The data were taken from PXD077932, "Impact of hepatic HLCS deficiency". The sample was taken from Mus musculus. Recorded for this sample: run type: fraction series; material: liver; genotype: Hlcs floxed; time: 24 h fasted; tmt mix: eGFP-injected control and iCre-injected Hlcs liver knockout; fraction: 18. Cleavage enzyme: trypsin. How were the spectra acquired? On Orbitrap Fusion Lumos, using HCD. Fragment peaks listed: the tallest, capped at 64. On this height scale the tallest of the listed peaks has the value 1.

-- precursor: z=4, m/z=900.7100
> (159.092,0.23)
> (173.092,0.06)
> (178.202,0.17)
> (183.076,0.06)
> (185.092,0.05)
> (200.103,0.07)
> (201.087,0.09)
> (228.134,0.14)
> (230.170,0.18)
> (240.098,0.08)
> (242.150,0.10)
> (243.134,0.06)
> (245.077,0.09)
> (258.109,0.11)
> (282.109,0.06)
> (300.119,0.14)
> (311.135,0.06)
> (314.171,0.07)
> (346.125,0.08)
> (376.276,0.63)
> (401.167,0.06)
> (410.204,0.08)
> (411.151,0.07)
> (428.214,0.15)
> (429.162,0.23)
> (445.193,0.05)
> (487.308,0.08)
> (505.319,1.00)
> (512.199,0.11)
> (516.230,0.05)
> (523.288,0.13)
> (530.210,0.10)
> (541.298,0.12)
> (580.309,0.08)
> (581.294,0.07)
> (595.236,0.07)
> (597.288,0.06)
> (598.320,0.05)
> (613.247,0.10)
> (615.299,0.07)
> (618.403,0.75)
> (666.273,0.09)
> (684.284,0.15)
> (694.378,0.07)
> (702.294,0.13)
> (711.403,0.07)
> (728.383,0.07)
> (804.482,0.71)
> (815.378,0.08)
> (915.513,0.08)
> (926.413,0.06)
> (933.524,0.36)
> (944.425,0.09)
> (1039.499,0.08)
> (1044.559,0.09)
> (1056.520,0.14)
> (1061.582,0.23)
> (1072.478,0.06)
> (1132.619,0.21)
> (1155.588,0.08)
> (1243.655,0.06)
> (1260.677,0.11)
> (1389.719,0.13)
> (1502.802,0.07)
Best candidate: EALNIGLTDEVLQPSDETTALEQAQEWLEK(tmt) - 0.99
Calculated monoisotopic mass: 3598.8093 Da; Precursor mass error: +0.4 ppm; Intensity explained: 83%; Cleavages seen: 18 of 29; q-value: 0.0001; Residues the ladder does not order: E1-A2, T8-E10, L12-A20
Labelled peaks: 159.092 (imm. W), 173.092 (a2), 183.076 (b2-H2O), 185.092 (internal PS), 200.103 (internal QA), 201.087 (b2), 228.134 (internal LN), 230.170 (tag ion), 240.098 (internal EQ-H2O), 242.150 (internal LQ), 243.134 (internal LE), 245.077 (internal DE), 258.109 (internal EQ), 282.109 (internal PSD-H2O), 300.119 (internal PSD), 314.171 (b3), 346.125 (internal TDE), 376.276 (y1), 410.204 (b4-H2O), 428.214 (b4), 429.162 (internal PSDE), 445.193 (internal TDEV), 487.308 (y2-H2O), 505.319 (y2), 523.288 (b5-H2O), 530.210 (internal PSDET), 541.298 (b5), 580.309 (b6-H2O), 581.294 (b6-NH3), 598.320 (b6), 618.403 (y3), 694.378 (b7-NH3), 711.403 (b7), 804.482 (y4), 915.513 (y5-H2O), 933.524 (y5), 1039.499 (b10-NH3), 1044.559 (y6-NH3), 1056.520 (b10), 1061.582 (y6), 1132.619 (y7), 1155.588 (b11), 1243.655 (y8-NH3), 1260.677 (y8), 1389.719 (y9), 1502.802 (y10)